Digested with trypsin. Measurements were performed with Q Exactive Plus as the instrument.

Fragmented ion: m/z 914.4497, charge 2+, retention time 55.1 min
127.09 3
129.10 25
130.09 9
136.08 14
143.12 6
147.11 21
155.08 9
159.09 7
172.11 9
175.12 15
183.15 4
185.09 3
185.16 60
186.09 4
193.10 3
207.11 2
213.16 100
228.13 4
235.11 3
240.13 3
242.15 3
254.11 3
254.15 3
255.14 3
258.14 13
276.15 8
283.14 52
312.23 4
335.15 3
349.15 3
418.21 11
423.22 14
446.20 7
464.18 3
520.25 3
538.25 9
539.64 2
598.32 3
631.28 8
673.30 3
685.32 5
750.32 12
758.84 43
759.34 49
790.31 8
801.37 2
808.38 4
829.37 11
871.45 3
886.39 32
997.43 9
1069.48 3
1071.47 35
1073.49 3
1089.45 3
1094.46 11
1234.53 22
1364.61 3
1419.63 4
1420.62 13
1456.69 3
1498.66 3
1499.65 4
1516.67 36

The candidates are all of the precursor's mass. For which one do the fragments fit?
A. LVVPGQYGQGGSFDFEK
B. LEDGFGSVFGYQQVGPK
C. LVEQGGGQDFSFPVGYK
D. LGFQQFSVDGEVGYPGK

Candidate A, LVVPGQYGQGGSFDFEK.

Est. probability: 0.99
Assigned peaks: 147.11 y1, 276.15 y2, 423.22 y3, 538.25 y4, 685.32 y5, 829.37 y7, 886.39 y8, 1071.47 y10, 1234.53 y11, 1516.67 y14, 758.84 y14^2, 808.38 y15^2, 213.16 b2, 312.23 b3, 129.10 y1-18, 130.09 y1-17, 258.14 y2-18, 997.43 y9-17, 1498.66 y14-18, 1499.65 y14-17, 750.32 y14-17^2, 185.16 a2, 127.09 int PG-28, 155.08 int PG, 186.09 int GQ, 207.11 int SF-28, 235.11 int SF, 254.15 int VPG, 283.14 int PGQ, 349.15 int GQY, 446.20 int PGQY, 631.28 int PGQYGQ, 136.08 immonium Y, 759.34 y14^2 M+1